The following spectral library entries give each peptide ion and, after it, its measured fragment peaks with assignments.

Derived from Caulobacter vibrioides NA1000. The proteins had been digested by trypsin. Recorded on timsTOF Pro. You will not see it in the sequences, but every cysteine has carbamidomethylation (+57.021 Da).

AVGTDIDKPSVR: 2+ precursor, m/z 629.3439
311.174	2	b_4-H2O
318.228	2	?
329.183	3	b_4
351.164	2	?
373.169	2	int. VGTD
405.718	2	?
407.743	2	y_7^2
409.160	2	?
416.257	2	?
442.243	2	?
458.271	13	y_4
459.269	6	?
465.253	5	y_8^2
468.238	3	?
474.204	2	?
506.775	3	y_9-H2O^2
515.778	3	y_9^2
520.282	2	?
529.294	4	?
533.308	2	?
539.274	2	b_6-H2O
556.253	2	?
558.288	2	?
558.304	2	?
586.366	18	y_5
593.820	6	y_11^2
598.331	2	?
611.831	4	?
612.299	2	?
620.323	4	?
620.846	3	?
621.831	2	?
672.317	2	b_7
701.394	18	y_6
814.485	9	y_7
879.431	2	?
929.503	6	y_8
1069.557	11	y_10-H2O
1087.572	47	y_10
1257.681	100	precursor
Reliability: almost certain, 99%